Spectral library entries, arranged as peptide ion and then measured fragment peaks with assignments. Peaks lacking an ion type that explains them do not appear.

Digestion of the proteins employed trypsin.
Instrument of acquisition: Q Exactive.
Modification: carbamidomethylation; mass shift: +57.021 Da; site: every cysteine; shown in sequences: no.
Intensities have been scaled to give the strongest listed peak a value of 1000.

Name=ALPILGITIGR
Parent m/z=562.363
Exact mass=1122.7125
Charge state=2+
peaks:
Mz 112.087 Int 23 "immonium R-NH3"
Mz 143.118 Int 30 "int LG-CO"
Mz 157.133 Int 259 "a2"
Mz 158.092 Int 31 "y1-NH3"
Mz 171.113 Int 26 "int LG"
Mz 175.119 Int 164 "y1"
Mz 183.149 Int 1000 "int LP-CO"
Mz 185.128 Int 70 "b2"
Mz 187.144 Int 26 "int IT-CO"
Mz 197.128 Int 36 "int IT-H2O"
Mz 211.144 Int 527 "int LP"
Mz 215.139 Int 28 "int IT"
Mz 232.140 Int 34 "y2"
Mz 254.150 Int 21 "int GIT-H2O"
Mz 272.160 Int 51 "int GIT"
Mz 282.180 Int 65 "b3"
Mz 324.227 Int 111 "int LPI"
Mz 328.198 Int 24 "y3-NH3"
Mz 345.223 Int 38 "y3"
Mz 381.248 Int 47 "int PILG"
Mz 385.242 Int 27 "int LGIT"
Mz 395.263 Int 32 "b4"
Mz 446.271 Int 110 "y4"
Mz 470.300 Int 21 "y9^2"
Mz 559.356 Int 51 "y5"
Mz 616.377 Int 481 "y6"
Mz 729.460 Int 676 "y7"
Mz 842.544 Int 139 "y8"
Mz 939.597 Int 178 "y9"
Confidence: confident, 99%